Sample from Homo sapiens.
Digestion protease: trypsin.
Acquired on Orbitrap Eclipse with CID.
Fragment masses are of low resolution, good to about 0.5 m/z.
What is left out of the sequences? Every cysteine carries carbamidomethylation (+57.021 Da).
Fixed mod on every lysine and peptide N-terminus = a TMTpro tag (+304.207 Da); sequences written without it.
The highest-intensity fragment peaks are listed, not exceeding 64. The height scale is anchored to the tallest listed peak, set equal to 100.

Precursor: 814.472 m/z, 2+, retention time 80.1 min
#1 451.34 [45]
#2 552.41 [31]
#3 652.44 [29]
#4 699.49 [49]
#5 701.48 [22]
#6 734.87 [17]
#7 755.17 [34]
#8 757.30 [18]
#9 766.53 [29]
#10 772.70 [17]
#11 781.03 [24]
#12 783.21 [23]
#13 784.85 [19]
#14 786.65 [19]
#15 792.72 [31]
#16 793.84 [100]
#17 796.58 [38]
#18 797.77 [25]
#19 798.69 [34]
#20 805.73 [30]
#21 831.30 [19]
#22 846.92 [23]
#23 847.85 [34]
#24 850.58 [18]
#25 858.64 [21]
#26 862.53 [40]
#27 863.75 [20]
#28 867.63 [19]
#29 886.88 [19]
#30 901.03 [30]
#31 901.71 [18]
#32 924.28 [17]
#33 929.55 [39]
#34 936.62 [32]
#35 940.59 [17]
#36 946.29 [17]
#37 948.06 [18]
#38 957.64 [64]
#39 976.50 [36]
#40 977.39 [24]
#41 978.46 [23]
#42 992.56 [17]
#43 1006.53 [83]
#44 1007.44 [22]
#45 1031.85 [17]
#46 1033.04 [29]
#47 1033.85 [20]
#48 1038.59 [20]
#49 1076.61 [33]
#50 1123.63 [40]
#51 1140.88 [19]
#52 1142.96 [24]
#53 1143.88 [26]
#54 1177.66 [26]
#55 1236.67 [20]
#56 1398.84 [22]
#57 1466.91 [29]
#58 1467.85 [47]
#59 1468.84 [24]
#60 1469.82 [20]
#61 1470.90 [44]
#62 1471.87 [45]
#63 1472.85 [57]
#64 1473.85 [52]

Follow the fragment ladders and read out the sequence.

Precursor at m/z 814.472 and 2+, hence neutral mass 1626.929 Da.

y ions: C-terminus first, starting mass water plus a proton (19.018):
y1 451.34: +432.32 = K(+304.21)
y2 552.41: +101.07 = T
y3 699.49: +147.08 = F
y4 862.53: +163.04 = Y
y5 976.50: +113.97 = N
y6 1123.63: +147.13 = F
y7 1236.67: +113.04 = L/I
From the final y ion to the whole peptide (MH+): 391.27 = S with the terminal +304.21

For the b series, read from the N-terminus and start from a proton (1.007):
b 652.44: +651.43 = a stretch that the mass alone does not identify
b 766.53: +114.09 = N
b 929.55: +163.02 = Y
b 1076.61: +147.06 = F
b 1177.66: +101.05 = T
Step from the final b ion to the whole peptide (MH+ - H2O): 432.27 = K(+304.21)

Match: SLFNYFTK, calculated mass 1626.927 Da. These steps cannot tell L from I.

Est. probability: 99%
Peak assignments:
451.34  y1
552.41  y2
652.44  b3
699.49  y3
766.53  b4
805.73  precursor-H2O^2
862.53  y4
929.55  b5
976.50  y5
977.39  y5 iso1
1076.61  b6
1123.63  y6
1177.66  b7
1236.67  y7